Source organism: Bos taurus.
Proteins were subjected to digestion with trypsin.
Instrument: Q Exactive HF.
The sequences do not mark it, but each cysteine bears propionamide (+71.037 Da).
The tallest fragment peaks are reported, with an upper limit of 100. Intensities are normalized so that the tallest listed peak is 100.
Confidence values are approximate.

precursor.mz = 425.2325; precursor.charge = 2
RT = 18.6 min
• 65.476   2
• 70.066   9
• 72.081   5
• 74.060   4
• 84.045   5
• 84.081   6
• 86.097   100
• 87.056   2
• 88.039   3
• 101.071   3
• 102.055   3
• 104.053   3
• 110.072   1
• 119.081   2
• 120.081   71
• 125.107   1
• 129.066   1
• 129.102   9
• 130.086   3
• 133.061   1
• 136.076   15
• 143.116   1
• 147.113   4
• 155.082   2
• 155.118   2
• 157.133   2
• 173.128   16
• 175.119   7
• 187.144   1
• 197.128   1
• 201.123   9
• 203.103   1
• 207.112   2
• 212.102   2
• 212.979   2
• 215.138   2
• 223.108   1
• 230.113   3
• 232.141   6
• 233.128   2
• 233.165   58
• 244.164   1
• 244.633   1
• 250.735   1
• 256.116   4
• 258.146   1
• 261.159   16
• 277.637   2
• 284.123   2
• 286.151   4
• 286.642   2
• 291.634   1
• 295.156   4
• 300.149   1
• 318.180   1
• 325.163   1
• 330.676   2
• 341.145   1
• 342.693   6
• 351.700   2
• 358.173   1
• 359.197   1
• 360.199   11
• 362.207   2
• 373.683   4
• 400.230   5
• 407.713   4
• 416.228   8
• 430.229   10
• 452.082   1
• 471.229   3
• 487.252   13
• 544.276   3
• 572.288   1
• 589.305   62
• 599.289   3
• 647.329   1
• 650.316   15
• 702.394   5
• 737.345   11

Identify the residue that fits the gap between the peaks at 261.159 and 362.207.
Gap 101.048: threonine (T), residue mass 101.048.

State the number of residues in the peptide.
It contains 7 residues.

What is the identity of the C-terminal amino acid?
Arginine, symbol R.

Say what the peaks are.
175.119  y1
232.141  y2
360.199  y3
244.633  y4²⁺
589.305  y5
295.156  y5²⁺
702.394  y6
351.700  y6²⁺
261.159  b2
362.207  b3
471.229  y4-NH3
286.151  y5-H2O²⁺
286.642  y5-NH3²⁺
342.693  y6-H2O²⁺
233.165  a2
416.228  parent-H2O²⁺
187.144  internal LT-CO
197.128  internal LT-H2O
212.102  internal TQ-H2O
215.138  internal LT
230.113  internal TQ
358.173  internal TQQ
74.060  immonium T
84.045  immonium Q-NH3
86.097  immonium L/I
101.071  immonium Q
120.081  immonium F

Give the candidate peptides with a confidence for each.
FLTQQGR [0.99]